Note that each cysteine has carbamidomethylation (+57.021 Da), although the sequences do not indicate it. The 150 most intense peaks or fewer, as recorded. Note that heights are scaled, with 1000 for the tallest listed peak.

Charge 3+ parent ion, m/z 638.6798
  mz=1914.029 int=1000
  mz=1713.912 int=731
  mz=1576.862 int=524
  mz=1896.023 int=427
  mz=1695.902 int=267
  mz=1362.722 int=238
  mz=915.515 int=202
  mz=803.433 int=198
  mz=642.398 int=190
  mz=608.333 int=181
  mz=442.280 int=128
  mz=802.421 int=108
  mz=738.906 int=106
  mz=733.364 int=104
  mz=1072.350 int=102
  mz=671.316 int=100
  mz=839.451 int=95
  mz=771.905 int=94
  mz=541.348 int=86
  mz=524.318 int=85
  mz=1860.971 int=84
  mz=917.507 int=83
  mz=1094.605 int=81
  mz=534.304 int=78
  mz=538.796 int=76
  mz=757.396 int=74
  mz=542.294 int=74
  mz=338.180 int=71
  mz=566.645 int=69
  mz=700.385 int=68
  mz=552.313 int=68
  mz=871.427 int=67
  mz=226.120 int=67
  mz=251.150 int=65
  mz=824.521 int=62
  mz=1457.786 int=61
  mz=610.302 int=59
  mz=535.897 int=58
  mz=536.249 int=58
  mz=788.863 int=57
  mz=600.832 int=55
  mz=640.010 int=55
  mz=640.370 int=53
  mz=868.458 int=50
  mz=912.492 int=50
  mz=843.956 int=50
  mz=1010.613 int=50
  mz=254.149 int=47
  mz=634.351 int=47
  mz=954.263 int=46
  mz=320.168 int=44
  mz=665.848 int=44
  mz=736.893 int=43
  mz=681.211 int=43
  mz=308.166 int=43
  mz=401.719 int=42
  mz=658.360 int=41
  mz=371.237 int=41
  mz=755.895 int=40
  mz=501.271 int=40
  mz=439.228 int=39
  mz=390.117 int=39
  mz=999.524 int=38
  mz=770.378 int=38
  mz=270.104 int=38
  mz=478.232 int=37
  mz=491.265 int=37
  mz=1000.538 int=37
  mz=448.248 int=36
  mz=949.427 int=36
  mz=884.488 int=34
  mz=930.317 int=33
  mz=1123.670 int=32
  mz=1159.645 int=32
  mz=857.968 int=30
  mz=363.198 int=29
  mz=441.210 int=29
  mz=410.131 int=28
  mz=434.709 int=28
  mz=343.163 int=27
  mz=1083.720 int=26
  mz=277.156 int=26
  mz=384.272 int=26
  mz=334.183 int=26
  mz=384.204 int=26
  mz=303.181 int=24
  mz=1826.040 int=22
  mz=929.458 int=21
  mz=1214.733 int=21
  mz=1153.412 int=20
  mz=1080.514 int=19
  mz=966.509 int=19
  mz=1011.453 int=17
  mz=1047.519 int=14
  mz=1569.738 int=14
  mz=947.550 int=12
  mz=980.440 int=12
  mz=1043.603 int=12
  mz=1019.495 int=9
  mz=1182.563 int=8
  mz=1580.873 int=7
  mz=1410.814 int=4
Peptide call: SLHTLFGDKLCTVAT(-h2o)LR
Match confidence: 0.85
Modifications: dehydration on T15
Chemical formula: C85H140N24O24S
Theoretical neutral mass: 1913.0193 Da
Precursor error: -0.9 ppm
Backbone bonds with an ion: 12 of 16
Protein: Albumin (ALB, P02768)
Protein's organism: Homo sapiens
Measured neutral mass: 1913.018 Da
Residues whose order the peaks leave open: S1-L2, G7-D8, T15-R17
Peaks accounted for:
371.237 → y3 +T(-h2o)LR
442.280 → y4 +A
541.348 → y5 +V
642.398 → y6 +T
802.421 → y7 +C
401.719 → y7(2+)
915.515 → y8 +L
1043.603 → y9 +K
608.333 → y11(2+) +GD
1362.722 → y12 +F
1576.862 → y14 +TL
1713.912 → y15 +H
338.180 → b3 +SLH
439.228 → b4 +T
552.313 → b5 +L
871.427 → b8 +FGD
999.524 → b9 +K
736.893 → b13(2+)
524.318 → y5-17
1457.786 → y13-18
1695.902 → y15-18
320.168 → b3-18
534.304 → b5-18
491.265 → b9-18(2+)
1094.605 → b10-18
1914.029 → prec
251.150 → int. LH
254.149 → int. VAT(-h2o)

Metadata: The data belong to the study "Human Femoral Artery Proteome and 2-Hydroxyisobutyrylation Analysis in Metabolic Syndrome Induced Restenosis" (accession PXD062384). The sample was taken from Homo sapiens. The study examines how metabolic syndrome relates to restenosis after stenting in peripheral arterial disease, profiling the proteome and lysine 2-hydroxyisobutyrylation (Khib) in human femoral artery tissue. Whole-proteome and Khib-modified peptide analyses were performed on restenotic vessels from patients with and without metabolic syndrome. Protein digestion was performed with trypsin. Instrument used: timsTOF Pro. Fragment peaks have been charge-reduced to 1+ wherever their charge could be determined.